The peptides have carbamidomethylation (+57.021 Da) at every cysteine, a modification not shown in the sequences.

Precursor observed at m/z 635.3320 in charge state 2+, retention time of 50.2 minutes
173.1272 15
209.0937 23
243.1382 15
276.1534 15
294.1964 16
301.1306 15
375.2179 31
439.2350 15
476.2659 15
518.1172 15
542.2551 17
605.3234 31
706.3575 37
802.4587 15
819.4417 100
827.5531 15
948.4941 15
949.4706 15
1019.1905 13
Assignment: [Gln->pyro-Glu]-QPLELTETVEK
ID confidence: very strong
Alternatives: none
Modified residues: cyclisation to pyroglutamate on the N-terminus
Formula: C56H92N12O21
Precursor error: -0.4 ppm
Matched intensity: 61%
Cleavages seen: 8 of 10
Precursor neutral mass: 1268.649 Da
Order not fixed by the main ion series: Q1-P2, E10-K11
Peak assignments:
  276.1534 y2
  375.2179 y3
  476.2659 y4
  605.3234 y5
  706.3575 y6
  819.4417 y7
  948.4941 y8
  209.0937 b2

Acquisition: The proteins were cleaved with trypsin. Which instrument? Orbitrap Fusion.